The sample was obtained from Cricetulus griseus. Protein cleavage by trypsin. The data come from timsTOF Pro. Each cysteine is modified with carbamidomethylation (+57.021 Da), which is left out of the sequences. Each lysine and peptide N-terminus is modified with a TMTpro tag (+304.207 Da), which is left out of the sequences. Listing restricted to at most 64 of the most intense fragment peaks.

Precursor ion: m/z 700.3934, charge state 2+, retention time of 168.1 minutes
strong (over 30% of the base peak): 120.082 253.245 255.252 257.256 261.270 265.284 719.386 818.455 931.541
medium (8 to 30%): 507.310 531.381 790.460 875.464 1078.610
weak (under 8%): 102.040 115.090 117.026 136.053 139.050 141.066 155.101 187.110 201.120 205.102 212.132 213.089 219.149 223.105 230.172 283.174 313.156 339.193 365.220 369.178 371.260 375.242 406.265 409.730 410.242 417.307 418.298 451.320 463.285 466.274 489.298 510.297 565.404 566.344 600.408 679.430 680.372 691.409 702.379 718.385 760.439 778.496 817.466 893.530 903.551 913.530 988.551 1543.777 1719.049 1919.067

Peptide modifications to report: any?
No, none.

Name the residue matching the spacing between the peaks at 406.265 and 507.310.
The distance between the peaks is 101.045, which fits the residue mass of threonine (T), 101.048.

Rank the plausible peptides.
{"TTPDVIFVFG": "very strong"}

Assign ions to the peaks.
immonium F 120.082; internal PD 213.089; y2 223.105; b1 406.265; b2-H2O 489.298; b2 507.310; b4 719.386; a5 790.460; b5 818.455; y8-H2O 875.464; a6 903.551; b6-H2O 913.530; b6 931.541; b7 1078.610

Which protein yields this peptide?
40S ribosomal protein S24 (H671_1g3734, A0A061IJN5), residues 168 to 177 (shared; other genes: 2).

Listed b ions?
b1, b2, b4, b5, b6 and b7.

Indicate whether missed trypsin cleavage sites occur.
No.

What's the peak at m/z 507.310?
The annotation at m/z 507.310 is b2, which stands for the first 2 residues (TT), charge 1+.